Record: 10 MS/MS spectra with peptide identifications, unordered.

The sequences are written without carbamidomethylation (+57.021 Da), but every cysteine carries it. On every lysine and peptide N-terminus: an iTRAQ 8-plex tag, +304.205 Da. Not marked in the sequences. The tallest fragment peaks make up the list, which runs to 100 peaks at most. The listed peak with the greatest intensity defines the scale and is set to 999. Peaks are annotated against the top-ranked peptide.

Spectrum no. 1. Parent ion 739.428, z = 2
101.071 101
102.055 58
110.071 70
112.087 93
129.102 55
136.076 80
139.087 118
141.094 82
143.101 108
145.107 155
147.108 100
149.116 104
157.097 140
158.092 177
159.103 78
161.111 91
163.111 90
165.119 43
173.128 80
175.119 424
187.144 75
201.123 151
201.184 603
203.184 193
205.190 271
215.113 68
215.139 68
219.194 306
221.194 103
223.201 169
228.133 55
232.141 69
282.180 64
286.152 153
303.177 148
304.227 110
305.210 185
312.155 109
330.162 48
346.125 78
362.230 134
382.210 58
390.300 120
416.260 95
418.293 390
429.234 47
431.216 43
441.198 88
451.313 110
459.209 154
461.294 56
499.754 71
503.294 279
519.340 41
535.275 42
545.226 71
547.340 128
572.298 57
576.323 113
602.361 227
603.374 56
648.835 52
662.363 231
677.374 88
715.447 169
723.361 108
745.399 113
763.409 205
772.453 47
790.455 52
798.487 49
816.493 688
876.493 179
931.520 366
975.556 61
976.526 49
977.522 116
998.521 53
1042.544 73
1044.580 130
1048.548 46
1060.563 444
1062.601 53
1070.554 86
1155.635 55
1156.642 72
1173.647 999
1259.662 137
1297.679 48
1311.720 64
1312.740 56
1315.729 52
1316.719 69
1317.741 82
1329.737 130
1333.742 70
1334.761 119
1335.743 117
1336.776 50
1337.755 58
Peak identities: y1 = 175.119 | y2 = 232.141 | y3 = 303.177 | y4 = 416.260 | y5 = 503.294 | y6 = 602.361 | y7 = 715.447 | y8 = 816.493 | y9 = 931.520 | y10 = 1060.563 | b1 = 418.293 | b2 = 547.340 | b3 = 662.363 | b4 = 763.409 | b5 = 876.493 | b6 = 975.556 | b7 = 1062.601 | y1-NH3 = 158.092 | y2-NH3 = 215.113 | y3-NH3 = 286.152 | y8-H2O = 798.487 | y10-H2O = 1042.544 | b4-H2O = 745.399 | b7-H2O = 1044.580 | a1 = 390.300 | a2 = 519.340 | int(EDT) = 346.125 | int(DTIV) = 429.234 | int(EDTI) = 459.209 | Imm-E = 102.055 | Imm-R-NH3 = 112.087 | intact tag = 305.210
Potential peptides:
* LEDTIVSIAGR (99%)
Source protein: Lysine--tRNA ligase (PHATRDRAFT_42289, B7GAE4) | Location: 54-64 | Species: Phaeodactylum tricornutum

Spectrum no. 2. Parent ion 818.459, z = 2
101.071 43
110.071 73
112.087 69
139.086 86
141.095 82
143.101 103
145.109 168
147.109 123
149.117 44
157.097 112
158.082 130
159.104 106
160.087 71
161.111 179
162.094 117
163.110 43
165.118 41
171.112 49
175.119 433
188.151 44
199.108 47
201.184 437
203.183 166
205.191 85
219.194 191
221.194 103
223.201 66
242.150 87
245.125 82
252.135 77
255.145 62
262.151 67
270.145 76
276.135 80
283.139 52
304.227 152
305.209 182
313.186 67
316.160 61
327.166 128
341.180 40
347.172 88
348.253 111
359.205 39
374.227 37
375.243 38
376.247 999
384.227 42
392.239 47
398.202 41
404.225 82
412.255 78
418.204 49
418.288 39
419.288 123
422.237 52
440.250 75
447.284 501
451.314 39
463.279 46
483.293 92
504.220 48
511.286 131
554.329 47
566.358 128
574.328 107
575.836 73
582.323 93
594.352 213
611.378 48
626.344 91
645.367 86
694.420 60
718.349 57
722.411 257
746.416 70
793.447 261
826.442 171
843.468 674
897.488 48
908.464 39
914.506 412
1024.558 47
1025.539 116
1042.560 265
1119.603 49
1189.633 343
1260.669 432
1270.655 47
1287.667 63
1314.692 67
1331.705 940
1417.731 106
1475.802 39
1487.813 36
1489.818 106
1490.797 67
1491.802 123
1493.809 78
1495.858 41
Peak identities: y1 = 175.119 | y2 = 262.151 | y4 = 404.225 | y6 = 574.328 | y7 = 645.367 | y8 = 746.416 | y9 = 843.468 | y9 2+ = 422.237 | y10 = 914.506 | y11 = 1042.560 | y12 = 1189.633 | y13 = 1260.669 | b1 = 376.247 | b2 = 447.284 | b3 = 594.352 | b4 = 722.411 | b5 = 793.447 | b9 = 1119.603 | y2-NH3 = 245.125 | y3-NH3 = 316.160 | y9-NH3 = 826.442 | y10-NH3 = 897.488 | y11-H2O = 1024.558 | y11-NH3 = 1025.539 | a1 = 348.253 | a2 = 419.288 | a3 = 566.358 | a4 = 694.420 | int(GL) = 171.112 | int(PT) = 199.108 | int(AGL) = 242.150 | int(APT-H2O) = 252.135 | int(APT) = 270.145 | int(FQ) = 276.135 | int(AGLA) = 313.186 | int(PTAG) = 327.166 | int(APTA) = 341.180 | int(AFQ) = 347.172 | int(QAPT) = 398.202 | int(PTAGL) = 440.250 | int(PTAGLA) = 511.286 | Imm-Q = 101.071 | Imm-R-NH3 = 112.087
Potential peptides:
* AAFQAPTAGLAASR (99%)
Source protein: Uncharacterized protein (PTTT1_LOCUS18849, A0A8J9X1U0) | Location: 340-353 | Species: Phaeodactylum tricornutum

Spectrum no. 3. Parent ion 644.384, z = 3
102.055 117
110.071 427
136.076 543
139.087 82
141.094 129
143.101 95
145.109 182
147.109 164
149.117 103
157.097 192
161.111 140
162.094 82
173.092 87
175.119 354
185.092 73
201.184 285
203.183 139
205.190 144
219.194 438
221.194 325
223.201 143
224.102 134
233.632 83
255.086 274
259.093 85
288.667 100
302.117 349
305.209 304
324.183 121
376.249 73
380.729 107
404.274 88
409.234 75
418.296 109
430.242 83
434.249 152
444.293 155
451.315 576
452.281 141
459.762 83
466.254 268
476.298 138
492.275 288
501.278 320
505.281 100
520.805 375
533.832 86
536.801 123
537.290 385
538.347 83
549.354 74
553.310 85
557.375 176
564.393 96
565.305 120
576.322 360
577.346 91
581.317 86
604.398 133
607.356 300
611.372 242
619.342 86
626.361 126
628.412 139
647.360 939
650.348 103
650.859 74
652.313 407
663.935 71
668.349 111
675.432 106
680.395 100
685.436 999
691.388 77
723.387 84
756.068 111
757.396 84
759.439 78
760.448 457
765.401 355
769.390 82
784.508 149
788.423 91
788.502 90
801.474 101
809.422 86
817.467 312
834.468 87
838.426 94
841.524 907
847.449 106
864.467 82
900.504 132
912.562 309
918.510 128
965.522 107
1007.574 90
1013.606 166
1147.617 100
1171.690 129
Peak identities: y1 = 175.119 | y4 = 444.293 | y5 = 557.375 | y6 = 628.412 | y7 = 685.436 | y8 = 784.508 | y9 = 841.524 | y10 = 912.562 | y11 = 1013.606 | y13 = 1171.690 | b1 = 434.249 | b3 = 576.322 | b4 = 647.360 | b5 = 760.448 | b6 = 817.467 | b7 = 918.510 | b10 = 1147.617 | y13-H2O 2+ = 577.346 | b7-H2O = 900.504 | Imm-E = 102.055 | intact tag = 305.209
Potential peptides:
* EAAAIGTTAGVGAIVVAR (99%)
Source protein: PDZ domain-containing protein (PHATRDRAFT_47544, B7G416) | Location: 413-430 | Species: Phaeodactylum tricornutum

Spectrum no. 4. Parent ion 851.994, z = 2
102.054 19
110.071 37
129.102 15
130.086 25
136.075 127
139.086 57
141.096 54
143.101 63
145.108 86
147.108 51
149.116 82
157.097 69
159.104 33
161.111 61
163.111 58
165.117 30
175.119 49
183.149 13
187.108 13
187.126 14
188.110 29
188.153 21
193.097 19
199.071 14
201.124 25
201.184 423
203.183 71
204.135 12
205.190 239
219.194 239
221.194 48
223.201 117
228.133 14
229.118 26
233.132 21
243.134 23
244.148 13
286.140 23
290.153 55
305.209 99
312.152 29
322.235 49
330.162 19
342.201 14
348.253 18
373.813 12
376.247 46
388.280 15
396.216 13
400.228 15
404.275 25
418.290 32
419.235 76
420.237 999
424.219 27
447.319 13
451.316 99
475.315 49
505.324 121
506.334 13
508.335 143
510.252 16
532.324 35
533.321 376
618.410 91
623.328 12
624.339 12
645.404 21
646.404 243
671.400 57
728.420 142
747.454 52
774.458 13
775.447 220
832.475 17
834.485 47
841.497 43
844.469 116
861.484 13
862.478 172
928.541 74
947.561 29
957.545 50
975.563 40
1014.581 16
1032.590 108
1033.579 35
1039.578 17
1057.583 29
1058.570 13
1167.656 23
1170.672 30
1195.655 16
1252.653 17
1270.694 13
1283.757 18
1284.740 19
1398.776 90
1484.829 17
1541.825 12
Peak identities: y1 = 451.316 | y2 = 508.335 | y3 = 671.400 | y4 = 728.420 | y5 = 841.497 | y6 = 928.541 | y7 = 1057.583 | y8 = 1170.672 | y9 = 1283.757 | b1 = 420.237 | b2 = 533.321 | b3 = 646.404 | b4 = 775.447 | b5 = 862.478 | b6 = 975.563 | b7 = 1032.590 | b8 = 1195.655 | b9 = 1252.653 | y7-H2O = 1039.578 | b5-H2O = 844.469 | b6-H2O = 957.545 | b7-H2O = 1014.581 | a2 = 505.324 | a3 = 618.410 | a4 = 747.454 | a5 = 834.485 | a6 = 947.561 | a8 = 1167.656 | int(SL) = 201.124 | int(LE) = 243.134 | int(LES-H2O) = 312.152 | int(LES) = 330.162 | Imm-E = 102.054 | Imm-Y = 136.075 | intact tag = 305.209
Potential peptides:
* DLLESLGYGK (99%)
Source protein: 40S ribosomal protein S17 (PTTT1_LOCUS51607, A0A8J9X8E5) | Location: 102-111 | Species: Phaeodactylum tricornutum

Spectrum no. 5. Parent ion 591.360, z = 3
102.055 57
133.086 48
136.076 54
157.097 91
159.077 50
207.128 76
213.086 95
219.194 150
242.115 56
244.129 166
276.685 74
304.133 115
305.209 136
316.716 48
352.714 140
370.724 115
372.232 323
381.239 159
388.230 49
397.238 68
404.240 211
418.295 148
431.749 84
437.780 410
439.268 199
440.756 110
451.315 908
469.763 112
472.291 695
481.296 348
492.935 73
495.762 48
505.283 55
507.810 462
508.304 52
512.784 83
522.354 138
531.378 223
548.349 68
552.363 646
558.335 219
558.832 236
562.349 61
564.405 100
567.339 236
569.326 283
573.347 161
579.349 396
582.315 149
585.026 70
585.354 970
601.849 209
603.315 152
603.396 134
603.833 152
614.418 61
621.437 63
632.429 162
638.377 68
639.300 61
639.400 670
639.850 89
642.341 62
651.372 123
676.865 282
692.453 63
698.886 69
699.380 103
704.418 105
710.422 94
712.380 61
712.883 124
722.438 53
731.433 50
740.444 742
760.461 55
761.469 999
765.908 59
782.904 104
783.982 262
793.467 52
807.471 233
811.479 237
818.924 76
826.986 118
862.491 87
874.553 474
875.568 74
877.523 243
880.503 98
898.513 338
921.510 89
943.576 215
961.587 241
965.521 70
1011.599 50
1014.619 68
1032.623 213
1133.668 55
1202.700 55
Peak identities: y1 = 451.315 | y2 = 552.363 | y2 2+ = 276.685 | y3 = 639.400 | y4 = 740.444 | y4 2+ = 370.724 | y5 = 811.479 | y6 = 898.513 | y7 = 1011.599 | b1 = 418.295 | b2 = 531.378 | b3 = 632.429 | b4 = 761.469 | b5 = 874.553 | b6 = 961.587 | b7 = 1032.623 | b8 = 1133.668 | y4-H2O = 722.438 | y5-H2O = 793.467 | y5-H2O 2+ = 397.238 | y6-H2O = 880.503 | y6-H2O 2+ = 440.756 | b3-H2O = 614.418 | b6-H2O = 943.576 | b7-H2O = 1014.619 | b9-H2O = 1202.700 | prec-H2O 3+ = 585.354 | int(SA) = 159.077 | Imm-E = 102.055 | intact tag = 305.209
Potential peptides:
* LLTEISATSTK (99%)
Source protein: COG complex component COG2 C-terminal domain-containing protein (PHATRDRAFT_44776, B7FVL5) | Location: 435-445 | Species: Phaeodactylum tricornutum

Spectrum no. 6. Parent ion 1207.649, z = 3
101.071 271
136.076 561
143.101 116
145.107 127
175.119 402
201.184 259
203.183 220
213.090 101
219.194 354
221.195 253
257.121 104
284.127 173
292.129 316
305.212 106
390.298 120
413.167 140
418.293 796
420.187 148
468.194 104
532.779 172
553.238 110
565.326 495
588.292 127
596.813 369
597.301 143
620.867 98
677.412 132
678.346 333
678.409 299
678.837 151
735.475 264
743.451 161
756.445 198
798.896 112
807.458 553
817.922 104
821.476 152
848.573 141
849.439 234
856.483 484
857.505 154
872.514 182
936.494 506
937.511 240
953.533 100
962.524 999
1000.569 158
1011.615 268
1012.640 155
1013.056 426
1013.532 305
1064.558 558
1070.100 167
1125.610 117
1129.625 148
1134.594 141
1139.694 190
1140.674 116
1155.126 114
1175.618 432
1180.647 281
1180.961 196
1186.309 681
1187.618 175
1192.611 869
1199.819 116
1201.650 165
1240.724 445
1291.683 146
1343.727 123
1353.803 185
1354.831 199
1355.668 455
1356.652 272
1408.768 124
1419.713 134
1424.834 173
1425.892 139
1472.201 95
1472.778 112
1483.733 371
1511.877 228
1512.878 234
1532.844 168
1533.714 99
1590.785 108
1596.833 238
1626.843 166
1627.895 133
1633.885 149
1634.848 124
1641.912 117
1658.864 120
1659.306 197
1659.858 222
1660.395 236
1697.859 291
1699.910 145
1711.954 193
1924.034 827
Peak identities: y1 = 175.119 | y3 = 735.475 | y4 = 848.573 | y5 = 1011.615 | y6 = 1139.694 | y7 = 1240.724 | y7 2+ = 620.867 | y8 = 1353.803 | y8 2+ = 677.412 | y9 = 1424.834 | y10 = 1511.877 | y10 2+ = 756.445 | y12 = 1711.954 | y12 2+ = 856.483 | y14 = 1924.034 | y14 2+ = 962.524 | y15 2+ = 1013.056 | b1 = 418.293 | b2 = 565.326 | b3 = 678.409 | b4 = 807.458 | b5 = 936.494 | b6 = 1064.558 | b7 = 1192.611 | b8 = 1355.668 | b9 = 1483.733 | b10 = 1596.833 | b11 = 1697.859 | y14-H2O 2+ = 953.533 | b8-CH4SO = 1291.683 | a1 = 390.298 | prec-CH4SO 3+ = 1186.309 | prec-H2O 3+ = 1201.650 | int(QQ) = 257.121 | int(QY) = 292.129 | int(PDAE) = 413.167 | int(QQY) = 420.187 | Imm-Q = 101.071 | Imm-Y = 136.076 | intact tag = 305.212 | y10 isotope = 1512.878
Potential peptides:
* LM(ox)LEEQQYQLTPDAESALTQYIQKR (99%)
Source protein: Rubisco expression protein (cbbX, A0A6B9XT36) | Location: 210-234 | Species: Phaeodactylum tricornutum

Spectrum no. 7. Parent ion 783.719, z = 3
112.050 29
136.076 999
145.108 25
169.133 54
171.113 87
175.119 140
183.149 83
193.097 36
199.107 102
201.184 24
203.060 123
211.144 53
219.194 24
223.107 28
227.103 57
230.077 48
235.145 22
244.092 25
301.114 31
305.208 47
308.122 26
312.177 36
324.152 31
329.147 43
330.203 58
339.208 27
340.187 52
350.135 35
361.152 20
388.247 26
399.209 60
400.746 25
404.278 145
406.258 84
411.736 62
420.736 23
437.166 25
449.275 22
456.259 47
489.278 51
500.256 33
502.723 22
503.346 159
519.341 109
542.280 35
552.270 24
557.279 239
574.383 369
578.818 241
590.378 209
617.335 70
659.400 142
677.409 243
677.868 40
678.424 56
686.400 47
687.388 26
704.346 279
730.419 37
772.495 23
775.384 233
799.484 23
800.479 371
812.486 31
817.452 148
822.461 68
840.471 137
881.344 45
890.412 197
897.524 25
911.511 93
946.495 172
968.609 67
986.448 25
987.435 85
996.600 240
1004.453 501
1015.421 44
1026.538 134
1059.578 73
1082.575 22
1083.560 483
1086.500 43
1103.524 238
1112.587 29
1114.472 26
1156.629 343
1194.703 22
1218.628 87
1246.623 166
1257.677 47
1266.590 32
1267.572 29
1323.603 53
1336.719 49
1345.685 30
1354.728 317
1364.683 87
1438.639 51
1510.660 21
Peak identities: y1 = 175.119 | y2 = 312.177 | y3 = 399.209 | y4 = 500.256 | y5 = 557.279 | y6 = 704.346 | y7 = 775.384 | y8 = 890.412 | y9 = 1004.453 | y9 2+ = 502.723 | y10 = 1103.524 | y10 2+ = 552.270 | y11 = 1266.590 | y12 = 1323.603 | y13 = 1438.639 | b1 = 406.258 | b2 = 519.341 | b3 = 590.378 | b4 = 677.409 | b5 = 840.471 | b6 = 911.511 | b7 = 1026.538 | b8 = 1083.560 | b9 = 1246.623 | b10 = 1345.685 | y9-H2O = 986.448 | y9-NH3 = 987.435 | y10-NH3 = 1086.500 | b4-H2O = 659.400 | b5-H2O = 822.461 | a5 = 812.486 | a9 = 1218.628 | int(ND) = 230.077 | int(ADG) = 244.092 | int(NDA) = 301.114 | int(VND) = 329.147 | int(YAD) = 350.135 | int(SYAD) = 437.166 | Imm-Y = 136.076
Potential peptides:
* TLASYADGYVNDAFGTSHR (99%)
Source protein: Phosphoglycerate kinase (PTTT1_LOCUS21198, A0A8J9S5R0) | Location: 162-180 | Species: Phaeodactylum tricornutum

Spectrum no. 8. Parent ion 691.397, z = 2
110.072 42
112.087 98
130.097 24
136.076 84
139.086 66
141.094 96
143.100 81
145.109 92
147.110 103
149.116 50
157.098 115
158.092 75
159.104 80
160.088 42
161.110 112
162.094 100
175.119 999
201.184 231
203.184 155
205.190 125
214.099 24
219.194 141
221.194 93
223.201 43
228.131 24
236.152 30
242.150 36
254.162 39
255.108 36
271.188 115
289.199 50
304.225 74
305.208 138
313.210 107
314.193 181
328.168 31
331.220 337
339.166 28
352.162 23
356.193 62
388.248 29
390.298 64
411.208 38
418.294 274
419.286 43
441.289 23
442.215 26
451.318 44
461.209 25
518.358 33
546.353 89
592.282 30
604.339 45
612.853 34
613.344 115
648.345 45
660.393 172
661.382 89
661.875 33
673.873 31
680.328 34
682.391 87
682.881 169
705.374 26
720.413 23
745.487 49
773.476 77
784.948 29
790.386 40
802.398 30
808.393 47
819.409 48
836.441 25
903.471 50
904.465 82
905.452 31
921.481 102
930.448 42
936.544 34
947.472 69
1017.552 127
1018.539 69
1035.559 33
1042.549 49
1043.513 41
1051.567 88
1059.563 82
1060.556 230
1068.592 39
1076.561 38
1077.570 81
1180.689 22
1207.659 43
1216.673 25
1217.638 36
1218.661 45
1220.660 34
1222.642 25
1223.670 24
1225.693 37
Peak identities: y1 = 175.119 | y2 = 331.220 | y6 = 836.441 | b1 = 418.294 | b2 = 546.353 | b3 = 660.393 | b4 = 773.476 | b5 = 936.544 | b6 = 1051.567 | b7 = 1207.659 | b7 2+ = 604.339 | y1-NH3 = 158.092 | y2-H2O = 313.210 | y2-NH3 = 314.193 | y4-NH3 = 592.282 | y5-NH3 = 705.374 | y6-NH3 = 819.409 | y7-NH3 = 947.472 | a1 = 390.298 | a2 = 518.358 | a4 = 745.487 | prec-H2O 2+ = 682.391 | prec-NH3 2+ = 682.881 | int(QNL) = 356.193 | Imm-R-NH3 = 112.087 | Imm-Y = 136.076
Potential peptides:
* LQNLYDRR (99%)
Source protein: 40S ribosomal protein S6 (PHATR_18559, B5Y4X4) | Location: 24-31 | Species: Phaeodactylum tricornutum

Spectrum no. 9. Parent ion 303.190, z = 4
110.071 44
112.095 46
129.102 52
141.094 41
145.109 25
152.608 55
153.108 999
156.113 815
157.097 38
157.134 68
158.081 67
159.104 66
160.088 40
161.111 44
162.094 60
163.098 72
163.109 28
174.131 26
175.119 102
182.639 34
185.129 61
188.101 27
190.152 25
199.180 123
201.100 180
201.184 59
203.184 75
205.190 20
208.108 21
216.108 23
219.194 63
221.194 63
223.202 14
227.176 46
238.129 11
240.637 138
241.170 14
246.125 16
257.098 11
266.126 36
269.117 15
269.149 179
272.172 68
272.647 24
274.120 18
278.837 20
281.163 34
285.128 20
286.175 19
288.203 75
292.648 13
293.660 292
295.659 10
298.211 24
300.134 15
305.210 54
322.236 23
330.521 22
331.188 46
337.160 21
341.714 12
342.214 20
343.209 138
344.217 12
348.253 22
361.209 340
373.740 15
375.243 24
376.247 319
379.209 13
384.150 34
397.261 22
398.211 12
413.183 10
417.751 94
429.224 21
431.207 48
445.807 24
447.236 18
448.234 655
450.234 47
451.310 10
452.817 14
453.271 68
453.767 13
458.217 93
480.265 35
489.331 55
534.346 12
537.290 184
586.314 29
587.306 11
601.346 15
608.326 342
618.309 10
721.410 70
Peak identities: y1 = 175.119 | y2 = 272.172 | y3 = 343.209 | y4 = 480.265 | y4 2+ = 240.637 | y5 = 537.290 | y5 2+ = 269.149 | y6 = 608.326 | y7 = 721.410 | y7 2+ = 361.209 | y8 2+ = 417.751 | y8 3+ = 278.837 | b1 = 376.247 | b2 = 489.331 | a1 = 348.253 | int(AGH) = 266.126 | int(LIA) = 298.211 | int(AGHA) = 337.160 | int(IAGH) = 379.209 | Imm-H = 110.071 | intact tag = 305.210
Potential peptides:
* ALIAGHAPR (99%)
Source protein: Aminotransferase class I/classII large domain-containing protein (PTTT1_LOCUS54659, A0A8J9T849) | Location: 249-257 | Species: Phaeodactylum tricornutum

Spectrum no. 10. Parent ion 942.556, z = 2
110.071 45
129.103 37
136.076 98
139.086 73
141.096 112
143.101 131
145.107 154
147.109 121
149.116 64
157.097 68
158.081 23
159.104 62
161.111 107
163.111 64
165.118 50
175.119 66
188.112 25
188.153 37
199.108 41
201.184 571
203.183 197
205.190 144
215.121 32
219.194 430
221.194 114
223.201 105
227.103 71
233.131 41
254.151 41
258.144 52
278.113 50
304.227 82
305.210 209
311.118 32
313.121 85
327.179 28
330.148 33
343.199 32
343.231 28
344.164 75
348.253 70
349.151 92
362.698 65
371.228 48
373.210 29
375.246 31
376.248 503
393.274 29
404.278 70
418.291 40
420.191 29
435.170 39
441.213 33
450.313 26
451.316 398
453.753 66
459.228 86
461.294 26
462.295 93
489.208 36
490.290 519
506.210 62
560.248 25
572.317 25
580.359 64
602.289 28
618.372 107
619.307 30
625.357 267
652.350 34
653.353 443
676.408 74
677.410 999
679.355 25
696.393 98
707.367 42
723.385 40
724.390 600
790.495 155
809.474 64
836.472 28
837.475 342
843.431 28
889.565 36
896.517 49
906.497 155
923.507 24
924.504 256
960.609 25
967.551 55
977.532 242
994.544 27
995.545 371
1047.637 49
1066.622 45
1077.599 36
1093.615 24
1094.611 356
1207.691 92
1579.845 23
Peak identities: y1 = 451.316 | y2 = 580.359 | y3 = 677.410 | y4 = 790.495 | y5 = 889.565 | y7 = 1047.637 | b1 = 376.248 | b2 = 490.290 | b3 = 653.353 | b4 = 724.390 | b5 = 837.475 | b6 = 924.504 | b7 = 995.545 | b8 = 1094.611 | b9 = 1207.691 | b4-NH3 = 707.367 | b6-H2O = 906.497 | b7-H2O = 977.532 | a1 = 348.253 | a2 = 462.295 | a3 = 625.357 | a4 = 696.393 | a5 = 809.474 | a6 = 896.517 | a7 = 967.551 | a8 = 1066.622 | int(PE-CO) = 199.108 | int(PE) = 227.103 | int(SAV) = 258.144 | int(NY) = 278.113 | int(ALSA) = 343.199 | int(NYA) = 349.151 | int(LSAV) = 371.228 | Imm-Y = 136.076 | intact tag = 305.210
Potential peptides:
* ANYALSAVIPEK (99%)
Source protein: Xaa-Pro aminopeptidase (PHATRDRAFT_11174, B7FVG8) | Location: 290-301 | Species: Phaeodactylum tricornutum

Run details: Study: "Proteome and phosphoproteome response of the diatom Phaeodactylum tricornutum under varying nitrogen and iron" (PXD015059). Taxonomy: Phaeodactylum tricornutum. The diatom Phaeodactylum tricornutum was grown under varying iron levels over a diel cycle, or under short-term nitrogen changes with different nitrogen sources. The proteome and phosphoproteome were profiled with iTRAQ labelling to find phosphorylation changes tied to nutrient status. The sample was digested using trypsin. These spectra were measured on LTQ Orbitrap Velos.